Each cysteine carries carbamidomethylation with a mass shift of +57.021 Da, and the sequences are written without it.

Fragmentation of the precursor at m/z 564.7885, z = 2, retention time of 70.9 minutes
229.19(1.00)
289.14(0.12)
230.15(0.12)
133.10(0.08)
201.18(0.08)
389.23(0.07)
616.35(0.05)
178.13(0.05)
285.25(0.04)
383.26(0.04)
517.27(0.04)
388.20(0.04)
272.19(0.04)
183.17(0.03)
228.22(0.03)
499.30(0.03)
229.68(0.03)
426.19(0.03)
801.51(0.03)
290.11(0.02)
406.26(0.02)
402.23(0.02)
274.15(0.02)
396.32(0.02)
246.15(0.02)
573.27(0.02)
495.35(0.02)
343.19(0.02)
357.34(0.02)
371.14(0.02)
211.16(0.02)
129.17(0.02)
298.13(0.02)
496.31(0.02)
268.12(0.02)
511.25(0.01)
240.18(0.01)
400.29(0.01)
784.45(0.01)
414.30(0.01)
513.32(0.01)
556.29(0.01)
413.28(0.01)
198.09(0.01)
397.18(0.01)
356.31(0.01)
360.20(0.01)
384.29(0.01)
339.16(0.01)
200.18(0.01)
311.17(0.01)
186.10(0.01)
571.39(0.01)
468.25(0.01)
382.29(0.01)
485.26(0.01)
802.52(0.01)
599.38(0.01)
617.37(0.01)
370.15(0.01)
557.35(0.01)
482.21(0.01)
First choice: DLCQVQGVPL
Confidence: 0.98
Elemental formula: C48H81N13O16S | Theoretical neutral mass: 1127.5645 Da | Share of listed intensity explained: 51% | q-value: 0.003 | Measured neutral mass: 1127.562 Da
Labelled peaks:
229.19(1.00) = y2 or b2
289.14(0.12) = unassigned
230.15(0.12) = unassigned
133.10(0.08) = unassigned
201.18(0.08) = a2
389.23(0.07) = b3
616.35(0.05) = b5
178.13(0.05) = unassigned
285.25(0.04) = unassigned
383.26(0.04) = unassigned
517.27(0.04) = b4
388.20(0.04) = unassigned
272.19(0.04) = unassigned
183.17(0.03) = unassigned
228.22(0.03) = unassigned
499.30(0.03) = b4-H2O
229.68(0.03) = unassigned
426.19(0.03) = unassigned
801.51(0.03) = b7
290.11(0.02) = unassigned
406.26(0.02) = unassigned
402.23(0.02) = unassigned
274.15(0.02) = unassigned
396.32(0.02) = unassigned
246.15(0.02) = unassigned
573.27(0.02) = unassigned
495.35(0.02) = unassigned
343.19(0.02) = unassigned
357.34(0.02) = unassigned
371.14(0.02) = unassigned
211.16(0.02) = unassigned
129.17(0.02) = unassigned
298.13(0.02) = unassigned
496.31(0.02) = unassigned
268.12(0.02) = unassigned
511.25(0.01) = unassigned
240.18(0.01) = unassigned
400.29(0.01) = unassigned
784.45(0.01) = unassigned
414.30(0.01) = unassigned
513.32(0.01) = unassigned
556.29(0.01) = unassigned
413.28(0.01) = unassigned
198.09(0.01) = unassigned
397.18(0.01) = unassigned
356.31(0.01) = unassigned
360.20(0.01) = unassigned
384.29(0.01) = unassigned
339.16(0.01) = unassigned
200.18(0.01) = unassigned
311.17(0.01) = unassigned
186.10(0.01) = unassigned
571.39(0.01) = unassigned
468.25(0.01) = unassigned
382.29(0.01) = unassigned
485.26(0.01) = unassigned
802.52(0.01) = b7 M+1
599.38(0.01) = unassigned
617.37(0.01) = b5 M+1
370.15(0.01) = unassigned
557.35(0.01) = unassigned
482.21(0.01) = unassigned

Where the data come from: The peptides result from digestion with trypsin. Spectra were acquired by HCD fragmentation. MS2 resolution: low (0.5 m/z tolerance).